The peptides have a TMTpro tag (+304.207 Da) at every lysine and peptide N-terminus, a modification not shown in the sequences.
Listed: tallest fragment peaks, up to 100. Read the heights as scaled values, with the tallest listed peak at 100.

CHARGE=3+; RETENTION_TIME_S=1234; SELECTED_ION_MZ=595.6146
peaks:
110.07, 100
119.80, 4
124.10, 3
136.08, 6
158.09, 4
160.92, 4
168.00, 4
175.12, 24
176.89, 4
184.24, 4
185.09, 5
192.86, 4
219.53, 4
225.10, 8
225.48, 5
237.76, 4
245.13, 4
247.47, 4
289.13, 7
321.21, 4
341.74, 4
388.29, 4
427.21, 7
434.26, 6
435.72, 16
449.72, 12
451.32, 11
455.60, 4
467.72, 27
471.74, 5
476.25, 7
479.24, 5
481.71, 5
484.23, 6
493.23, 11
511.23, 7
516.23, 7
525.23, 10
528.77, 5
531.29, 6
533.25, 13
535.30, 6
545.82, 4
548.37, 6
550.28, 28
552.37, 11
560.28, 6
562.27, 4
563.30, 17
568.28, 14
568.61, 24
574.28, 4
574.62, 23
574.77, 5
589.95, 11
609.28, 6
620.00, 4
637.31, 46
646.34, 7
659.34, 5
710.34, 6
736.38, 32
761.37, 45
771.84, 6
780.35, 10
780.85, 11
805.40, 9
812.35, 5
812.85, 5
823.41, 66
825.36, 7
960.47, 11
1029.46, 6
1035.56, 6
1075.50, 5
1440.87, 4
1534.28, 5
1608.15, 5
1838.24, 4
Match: EEM[Oxidation]DHSVSPFMR [0.99]
PTMs: oxidation on M3
Elemental formula: C69[13C]7H118N18[15N]2O25S2
Monoisotopic mass: 1783.8194 Da
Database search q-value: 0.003
Protein match: Sulfotransferase 1 family member D1 (Sult1d1, Q3UZZ6)
Location: 246-257
Organism: Mus musculus
Neutral mass: 1783.822 Da
Labelled peaks: 110.07 (imm H), 158.09 (y1-NH3), 175.12 (y1), 185.09 (int(SP)), 225.10 (int(HS)), 245.13 (int(PF)), 289.13 (y2-NH3), 434.26 (b1), 471.74 (y8-H2O^2+), 481.71 (b5^2+), 516.23 (b6-H2O^2+), 525.23 (b6^2+), 533.25 (y4-NH3), 535.30 (a2), 550.28 (y4), 563.30 (b2), 574.28 (prec-CH4SO^3+), 574.77 (b7^2+), 589.95 (prec-NH3^3+), 609.28 (b8-H2O^2+), 637.31 (y5), 646.34 (b3-CH4SO), 710.34 (b3), 736.38 (y6), 761.37 (b4-CH4SO), 805.40 (y7-H2O), 823.41 (y7), 825.36 (b4), 960.47 (y8), 1075.50 (y9)

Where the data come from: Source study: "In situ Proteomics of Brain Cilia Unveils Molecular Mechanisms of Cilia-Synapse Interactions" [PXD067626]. Organism of origin: Mus musculus. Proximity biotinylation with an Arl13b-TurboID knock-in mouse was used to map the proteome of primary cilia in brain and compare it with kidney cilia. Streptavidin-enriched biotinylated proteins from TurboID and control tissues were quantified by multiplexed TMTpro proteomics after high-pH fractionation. enzyme=trypsin. Fragmentation type: HCD.